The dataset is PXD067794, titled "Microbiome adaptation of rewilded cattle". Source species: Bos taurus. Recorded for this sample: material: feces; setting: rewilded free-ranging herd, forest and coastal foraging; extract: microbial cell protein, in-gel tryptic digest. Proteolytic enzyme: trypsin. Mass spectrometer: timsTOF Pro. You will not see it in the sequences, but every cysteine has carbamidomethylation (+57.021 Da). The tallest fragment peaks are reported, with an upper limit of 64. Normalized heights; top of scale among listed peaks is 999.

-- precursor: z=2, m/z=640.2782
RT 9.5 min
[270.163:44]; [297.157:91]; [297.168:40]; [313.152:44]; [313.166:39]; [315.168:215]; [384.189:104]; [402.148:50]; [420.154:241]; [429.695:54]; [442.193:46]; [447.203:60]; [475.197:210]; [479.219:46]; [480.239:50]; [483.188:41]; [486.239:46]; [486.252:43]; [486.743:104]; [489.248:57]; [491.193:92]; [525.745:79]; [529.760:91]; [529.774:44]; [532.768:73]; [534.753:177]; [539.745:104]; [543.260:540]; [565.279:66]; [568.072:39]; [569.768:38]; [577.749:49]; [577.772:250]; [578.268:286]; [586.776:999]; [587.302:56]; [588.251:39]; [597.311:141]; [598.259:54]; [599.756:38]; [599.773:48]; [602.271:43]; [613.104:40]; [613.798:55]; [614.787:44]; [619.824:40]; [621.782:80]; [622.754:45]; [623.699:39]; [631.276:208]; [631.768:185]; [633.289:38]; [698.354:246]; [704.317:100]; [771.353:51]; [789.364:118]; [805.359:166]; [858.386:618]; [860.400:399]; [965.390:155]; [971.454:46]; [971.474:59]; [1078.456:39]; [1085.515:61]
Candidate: NSLCTGRAP(ox)QC (60%)
Explained peaks: 420.154 (y3), 491.193 (y4), 704.317 (y6), 805.359 (y7), 965.390 (y8), 1078.456 (y9), 539.745 (y9^2), 315.168 (b3), 475.197 (b4), 789.364 (b7), 860.400 (b8), 297.157 (b3-H2O), 771.353 (b7-H2O), 447.203 (a4), 631.276 (prec-H2O^2), 631.768 (prec-NH3^2), 313.152 (int(AP(ox)Q))